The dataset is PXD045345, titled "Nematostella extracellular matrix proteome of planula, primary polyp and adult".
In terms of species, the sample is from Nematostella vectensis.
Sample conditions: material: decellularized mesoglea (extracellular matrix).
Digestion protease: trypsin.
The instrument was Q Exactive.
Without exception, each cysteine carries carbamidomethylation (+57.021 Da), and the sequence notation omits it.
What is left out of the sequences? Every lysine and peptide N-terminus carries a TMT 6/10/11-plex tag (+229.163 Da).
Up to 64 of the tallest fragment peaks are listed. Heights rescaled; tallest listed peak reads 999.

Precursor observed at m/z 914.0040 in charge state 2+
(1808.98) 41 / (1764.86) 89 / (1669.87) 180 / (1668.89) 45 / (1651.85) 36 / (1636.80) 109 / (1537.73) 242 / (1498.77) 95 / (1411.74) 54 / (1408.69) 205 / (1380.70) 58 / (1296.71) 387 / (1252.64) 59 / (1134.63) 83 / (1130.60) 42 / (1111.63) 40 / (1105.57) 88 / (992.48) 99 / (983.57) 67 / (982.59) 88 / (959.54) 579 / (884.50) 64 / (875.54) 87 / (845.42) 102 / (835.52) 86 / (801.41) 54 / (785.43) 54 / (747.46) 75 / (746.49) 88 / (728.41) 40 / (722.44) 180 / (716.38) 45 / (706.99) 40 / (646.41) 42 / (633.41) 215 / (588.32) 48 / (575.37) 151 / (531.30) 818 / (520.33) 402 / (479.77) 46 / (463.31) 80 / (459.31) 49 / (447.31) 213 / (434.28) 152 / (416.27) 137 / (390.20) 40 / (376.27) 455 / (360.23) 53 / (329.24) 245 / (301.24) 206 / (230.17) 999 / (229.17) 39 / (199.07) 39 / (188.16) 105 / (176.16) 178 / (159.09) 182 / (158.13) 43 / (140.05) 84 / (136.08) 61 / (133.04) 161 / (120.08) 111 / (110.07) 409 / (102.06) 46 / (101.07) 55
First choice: VSN[Deamidated]GQEFLFQAK
Conf.: 0.99
Modifications: deamidation on N3; Elemental formula: C78[13C]8H133N17[15N]2O24; Precursor error: -2.5 ppm; From protein: Spectrin beta chain (NEMVEDRAFT_v1g165235, A7S1C0); Precursor neutral mass: 1825.993 Da; Order not shown by the fragments: none
What each peak is: cleaved tag 230.17, b3 531.30, y1 376.27, y9 1296.71, b1 329.24, y2 447.31, a1 301.24, y4 722.44, y3 575.37, b2 416.27, imm. F 120.08, b6 845.42, b7 992.48, y11 1498.77, b8 1105.57, y6 982.59, y5 835.52, b9 1252.64, b10 1380.70, imm. Q 101.07, y10 1411.74, b4 588.32, imm. E 102.06, b5 716.38, y7 1111.63, int(EFL) 390.20